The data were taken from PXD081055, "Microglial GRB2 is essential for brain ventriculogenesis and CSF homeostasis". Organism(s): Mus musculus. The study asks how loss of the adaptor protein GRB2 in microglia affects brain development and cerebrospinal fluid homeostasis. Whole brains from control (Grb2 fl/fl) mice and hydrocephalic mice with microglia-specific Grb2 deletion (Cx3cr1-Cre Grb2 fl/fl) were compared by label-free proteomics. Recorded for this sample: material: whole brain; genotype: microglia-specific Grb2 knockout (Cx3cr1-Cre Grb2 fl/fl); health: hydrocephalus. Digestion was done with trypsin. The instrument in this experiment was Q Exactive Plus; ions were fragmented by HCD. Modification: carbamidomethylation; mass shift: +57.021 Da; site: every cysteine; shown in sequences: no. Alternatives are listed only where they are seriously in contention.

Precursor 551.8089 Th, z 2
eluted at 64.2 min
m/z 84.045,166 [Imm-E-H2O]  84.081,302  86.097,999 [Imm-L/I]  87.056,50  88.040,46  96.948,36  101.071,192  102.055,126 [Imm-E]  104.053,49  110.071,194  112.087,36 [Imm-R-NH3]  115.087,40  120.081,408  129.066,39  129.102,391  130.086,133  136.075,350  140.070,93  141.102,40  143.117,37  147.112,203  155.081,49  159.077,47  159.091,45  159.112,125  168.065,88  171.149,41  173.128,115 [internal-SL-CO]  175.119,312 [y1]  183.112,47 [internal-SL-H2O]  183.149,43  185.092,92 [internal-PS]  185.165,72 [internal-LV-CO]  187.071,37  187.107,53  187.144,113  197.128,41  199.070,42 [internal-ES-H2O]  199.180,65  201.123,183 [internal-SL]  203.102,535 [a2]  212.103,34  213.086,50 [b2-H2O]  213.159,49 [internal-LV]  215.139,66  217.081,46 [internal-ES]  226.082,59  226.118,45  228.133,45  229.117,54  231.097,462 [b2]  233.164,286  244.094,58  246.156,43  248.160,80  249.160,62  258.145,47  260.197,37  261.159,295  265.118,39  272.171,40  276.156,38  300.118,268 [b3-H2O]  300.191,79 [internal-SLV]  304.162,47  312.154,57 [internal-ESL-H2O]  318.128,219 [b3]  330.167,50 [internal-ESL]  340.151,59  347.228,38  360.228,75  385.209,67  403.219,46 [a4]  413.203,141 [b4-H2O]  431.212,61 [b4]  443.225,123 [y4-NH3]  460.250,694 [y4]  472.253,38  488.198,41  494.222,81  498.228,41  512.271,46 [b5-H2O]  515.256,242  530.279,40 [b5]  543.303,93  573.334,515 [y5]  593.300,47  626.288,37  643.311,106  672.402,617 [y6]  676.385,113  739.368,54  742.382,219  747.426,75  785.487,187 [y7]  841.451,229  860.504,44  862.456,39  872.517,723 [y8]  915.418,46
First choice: TESLVIPSTR
Confidence in the match: very high, 99%
Modified residues: none
Elemental formula: C47H83N13O17
Mass error: +0.2 ppm
Share of listed intensity explained: 53%
Bonds covered: 6 of 9
Taxon: Mus musculus
Measured neutral mass: 1101.603 Da
Stretches of unproven order: T1-E2, P7-T9
Probable second peptide in the scan: QDLATLDVTK, 2+, precursor 552.30. Ions: 147.112 is y1; 244.094 is b2; 248.160 is y2; 347.228 is y3; 676.385 is y6; 747.426 is y7; 860.504 is y8